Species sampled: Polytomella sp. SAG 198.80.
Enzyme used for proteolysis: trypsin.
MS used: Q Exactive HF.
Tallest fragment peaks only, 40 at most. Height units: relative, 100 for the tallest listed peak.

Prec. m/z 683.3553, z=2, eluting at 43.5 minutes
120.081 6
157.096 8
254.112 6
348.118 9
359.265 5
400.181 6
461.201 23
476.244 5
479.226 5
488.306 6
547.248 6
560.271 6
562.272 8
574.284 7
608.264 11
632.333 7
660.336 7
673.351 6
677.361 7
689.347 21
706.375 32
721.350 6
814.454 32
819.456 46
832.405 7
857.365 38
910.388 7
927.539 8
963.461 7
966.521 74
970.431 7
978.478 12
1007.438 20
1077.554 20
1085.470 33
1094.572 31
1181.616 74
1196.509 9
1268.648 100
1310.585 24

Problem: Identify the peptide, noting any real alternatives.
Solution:
1. PSSQFLW[+31.9898]ELVK | fairly high

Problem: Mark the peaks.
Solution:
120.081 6 Imm-F
157.096 8 a2
254.112 6 b3-H2O
348.118 9 internal W[+31.9898]E
359.265 5 y3
400.181 6 b4
461.201 23 internal LW[+31.9898]E
476.244 5 ?
479.226 5 internal FLW[+31.9898]
488.306 6 y4
547.248 6 b5
560.271 6 internal W[+31.9898]ELV
562.272 8 ?
574.284 7 internal LW[+31.9898]EL
608.264 11 ?
632.333 7 ?
660.336 7 b6
673.351 6 ?
677.361 7 ?
689.347 21 y5-NH3
706.375 32 y5
721.350 6 ?
814.454 32 ?
819.456 46 y6
832.405 7 ?
857.365 38 ?
910.388 7 ?
927.539 8 ?
963.461 7 ?
966.521 74 y7
970.431 7 ?
978.478 12 ?
1007.438 20 b8
1077.554 20 y8-NH3
1085.470 33 ?
1094.572 31 y8
1181.616 74 y9
1196.509 9 ?
1268.648 100 y10
1310.585 24 ?

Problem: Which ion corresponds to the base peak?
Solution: Ion: y10. m/z: 1268.648. Corresponds to the last 10 residues (SSQFLWELVK), charge 1+.